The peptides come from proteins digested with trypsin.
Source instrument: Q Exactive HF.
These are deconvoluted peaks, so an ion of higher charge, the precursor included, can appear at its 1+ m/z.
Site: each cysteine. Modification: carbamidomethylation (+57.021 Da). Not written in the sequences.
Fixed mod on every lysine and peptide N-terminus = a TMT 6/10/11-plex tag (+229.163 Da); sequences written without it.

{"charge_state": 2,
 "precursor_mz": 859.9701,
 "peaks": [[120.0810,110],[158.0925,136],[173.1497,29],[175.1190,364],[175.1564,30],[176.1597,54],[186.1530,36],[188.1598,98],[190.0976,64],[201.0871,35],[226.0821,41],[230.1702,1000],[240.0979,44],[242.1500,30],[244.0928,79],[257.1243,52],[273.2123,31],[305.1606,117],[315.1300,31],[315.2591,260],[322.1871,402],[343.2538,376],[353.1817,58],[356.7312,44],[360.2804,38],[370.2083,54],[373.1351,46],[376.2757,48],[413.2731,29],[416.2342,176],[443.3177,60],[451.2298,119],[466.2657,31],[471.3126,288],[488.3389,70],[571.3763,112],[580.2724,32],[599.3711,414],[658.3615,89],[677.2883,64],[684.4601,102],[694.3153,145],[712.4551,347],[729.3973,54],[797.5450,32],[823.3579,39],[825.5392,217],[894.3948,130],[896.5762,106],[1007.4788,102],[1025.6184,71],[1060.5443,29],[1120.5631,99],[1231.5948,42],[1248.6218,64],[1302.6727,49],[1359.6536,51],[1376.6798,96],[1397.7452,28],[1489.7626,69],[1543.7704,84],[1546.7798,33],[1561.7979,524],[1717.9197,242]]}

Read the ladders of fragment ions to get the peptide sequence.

The precursor's neutral mass is 1717.926 Da, given m/z 859.9701 and charge 2+.

Series: y; read from: C-terminus; start: water plus a proton (19.018):
y1 175.1190: +156.1012 = R
y2 322.1871: +147.0681 = F
y3 451.2298: +129.0427 = E
y4 580.2724: +129.0426 = E
y5 694.3153: +114.0429 = N
y6 823.3579: +129.0426 = E
y7 894.3948: +71.0369 = A
y8 1007.4788: +113.0840 = L/I
y9 1120.5631: +113.0843 = L/I
y10 1248.6218: +128.0587 = Q
y11 1376.6798: +128.0580 = Q
Between the last y ion and the whole peptide (MH+): 342.25 = L/I with the terminal +229.16

Take a proton (1.007) as the start and read the b series from the N-terminus:
b1 343.2538: +342.2465 = L/I with the terminal +229.16
b2 471.3126: +128.0588 = Q
b3 599.3711: +128.0585 = Q
b4 712.4551: +113.0840 = L/I
b5 825.5392: +113.0841 = L/I
b6 896.5762: +71.0370 = A
b7 1025.6184: +129.0422 = E
b? 1397.7452: +372.1268 = an unread stretch
From the last b ion to the whole peptide (MH+ - H2O): 303.18 = a gap that could be F + R

The peptide comes out as LQQLIAENEEFR, calculated mass 1717.920 Da. The mass differences alone cannot distinguish L from I.

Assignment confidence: 0.99
Identified fragments:
mz,ion
120.0810,imm F
158.0925,y1-NH3
175.1190,y1
201.0871,AE internal
226.0821,EN-H2O internal
230.1702,intact tag
242.1500,QL internal
244.0928,EN internal
257.1243,QQ internal
305.1606,y2-NH3
315.1300,AEN internal
315.2591,a1
322.1871,y2
343.2538,b1
370.2083,QQL internal
373.1351,ENE internal
443.3177,a2
451.2298,y3
471.3126,b2
571.3763,a3
580.2724,y4
599.3711,b3
677.2883,y5-NH3
684.4601,a4
694.3153,y5
712.4551,b4
797.5450,a5
823.3579,y6
825.5392,b5
894.3948,y7
896.5762,b6
1007.4788,y8
1025.6184,b7
1120.5631,y9
1231.5948,y10-NH3
1248.6218,y10
1359.6536,y11-NH3
1376.6798,y11
1397.7452,b10